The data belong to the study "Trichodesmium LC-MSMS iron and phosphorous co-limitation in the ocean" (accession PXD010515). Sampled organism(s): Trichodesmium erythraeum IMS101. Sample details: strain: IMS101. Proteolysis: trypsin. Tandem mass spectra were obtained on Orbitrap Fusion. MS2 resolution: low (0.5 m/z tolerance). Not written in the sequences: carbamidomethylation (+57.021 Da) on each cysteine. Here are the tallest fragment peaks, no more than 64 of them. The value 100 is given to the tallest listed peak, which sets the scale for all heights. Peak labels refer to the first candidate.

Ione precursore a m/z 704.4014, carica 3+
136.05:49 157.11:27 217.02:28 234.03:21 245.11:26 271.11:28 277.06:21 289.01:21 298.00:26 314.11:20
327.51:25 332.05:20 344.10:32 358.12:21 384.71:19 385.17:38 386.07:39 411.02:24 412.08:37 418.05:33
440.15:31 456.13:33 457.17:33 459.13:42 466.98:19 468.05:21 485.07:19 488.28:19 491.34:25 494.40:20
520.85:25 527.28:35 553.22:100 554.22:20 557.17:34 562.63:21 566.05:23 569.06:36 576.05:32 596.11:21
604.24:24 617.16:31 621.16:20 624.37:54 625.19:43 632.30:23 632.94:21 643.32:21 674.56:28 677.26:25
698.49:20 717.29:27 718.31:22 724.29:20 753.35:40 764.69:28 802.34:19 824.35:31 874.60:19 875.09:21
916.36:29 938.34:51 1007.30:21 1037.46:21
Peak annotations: y3+ at 385.17; y4+ at 456.13; y5+ at 553.22; y5++ at 277.06; y6+ at 624.37; y7+ at 753.35; y9+ at 938.34; y10+ at 1037.46; b3+ at 344.10; b5+ at 604.24; b6+ at 717.29; y2-NH3+ at 271.11; y12-H2O++ at 632.30; y5+ iso1 at 554.22
Ranked matches:
  ITEFILLPFVGQEAPAPLR - 0.99
PTMs: none | Formula: C101H159N23O26 | Monoisotopic mass: 2110.1827 Da | Precursor error: -0.1 ppm | Cleavages seen: 10 of 18 | From protein: 5-amino-6-(D-ribitylamino)uracil--L-tyrosine 4-hydroxyphenyl transferase (cofH, Q113H3) | Position in protein: 274-292 | Neutral mass: 2110.182 Da | Residues whose order the peaks leave open: I1-E3, F4-I5, L7-F9, G11-Q12, P17-R19